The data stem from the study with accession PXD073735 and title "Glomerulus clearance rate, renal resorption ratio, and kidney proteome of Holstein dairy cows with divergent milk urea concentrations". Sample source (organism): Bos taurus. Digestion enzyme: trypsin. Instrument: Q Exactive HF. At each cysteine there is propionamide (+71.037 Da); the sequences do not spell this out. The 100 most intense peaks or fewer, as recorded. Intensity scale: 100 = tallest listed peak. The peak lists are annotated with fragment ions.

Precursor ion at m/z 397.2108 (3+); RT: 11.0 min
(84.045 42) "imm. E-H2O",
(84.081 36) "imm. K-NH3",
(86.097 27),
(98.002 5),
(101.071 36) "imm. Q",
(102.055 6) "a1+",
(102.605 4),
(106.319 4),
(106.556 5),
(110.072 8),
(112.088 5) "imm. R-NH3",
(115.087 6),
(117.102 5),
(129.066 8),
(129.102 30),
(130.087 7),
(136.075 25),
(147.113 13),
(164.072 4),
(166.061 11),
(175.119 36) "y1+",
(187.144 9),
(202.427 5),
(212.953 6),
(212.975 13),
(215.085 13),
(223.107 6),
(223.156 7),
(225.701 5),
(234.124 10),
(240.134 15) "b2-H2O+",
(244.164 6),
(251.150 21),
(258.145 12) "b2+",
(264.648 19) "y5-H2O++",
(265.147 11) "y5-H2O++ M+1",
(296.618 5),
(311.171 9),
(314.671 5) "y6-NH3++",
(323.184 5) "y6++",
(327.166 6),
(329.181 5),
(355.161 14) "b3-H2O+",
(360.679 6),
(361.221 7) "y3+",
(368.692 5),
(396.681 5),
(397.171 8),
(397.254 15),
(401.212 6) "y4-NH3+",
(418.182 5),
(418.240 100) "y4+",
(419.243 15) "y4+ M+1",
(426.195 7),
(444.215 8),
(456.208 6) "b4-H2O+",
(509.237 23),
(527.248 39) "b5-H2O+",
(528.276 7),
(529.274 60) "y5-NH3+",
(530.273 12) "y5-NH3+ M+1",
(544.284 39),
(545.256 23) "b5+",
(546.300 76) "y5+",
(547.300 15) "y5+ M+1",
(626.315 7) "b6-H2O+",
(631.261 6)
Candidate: EKDTAVQGSVR (0.99)
Intensity explained: 59%
Backbone bonds with an ion: 6 of 10
Species: Bos taurus
Observed mass: 1188.611 Da
Stretches of unproven order: E1-K2, D3-A5, S9-V10